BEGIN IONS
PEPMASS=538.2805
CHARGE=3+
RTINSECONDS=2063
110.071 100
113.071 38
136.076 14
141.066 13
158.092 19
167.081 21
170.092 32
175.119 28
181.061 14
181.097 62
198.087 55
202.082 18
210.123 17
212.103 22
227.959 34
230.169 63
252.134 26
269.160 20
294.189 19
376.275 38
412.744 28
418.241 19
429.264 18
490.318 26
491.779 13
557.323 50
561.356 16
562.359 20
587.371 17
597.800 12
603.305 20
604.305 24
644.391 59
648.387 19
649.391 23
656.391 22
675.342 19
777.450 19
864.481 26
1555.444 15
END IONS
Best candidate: (tmt)-QAQVHTDADVSGR - 99%
Mods: a TMT 6/10/11-plex tag on the N-terminus
Calculated monoisotopic mass: 1611.8168 Da
Matched intensity: 31%
Backbone bonds with an ion: 6 of 12
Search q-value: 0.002
Source protein: LD46272p (Dmel\CG4617, Q9W3S4)
Protein's organism: Drosophila melanogaster
Order not fixed by the main ion series: Q1-A2, H5-D7, A8-D9, V10-G12
Fragment assignments:
175.119	y1 +R
418.241	y4 +VSG
604.305	y6 +AD
429.264	b2 +(tmt)-QA
557.323	b3 +Q
656.391	b4 +V
158.092	y1-NH3
110.071	imm(H)
230.169	cleaved tag

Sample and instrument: In terms of species, the sample is from Drosophila melanogaster. Conditions of this sample: material: embryos; time: 18-24 h after egg laying; extract: anti-HA immunoprecipitation; mixed conditions: BRWD3-HA IP and Oregon-R control IP, 3 replicates each. Enzyme used for proteolysis: trypsin. Spectra were recorded on Orbitrap Fusion using HCD fragmentation.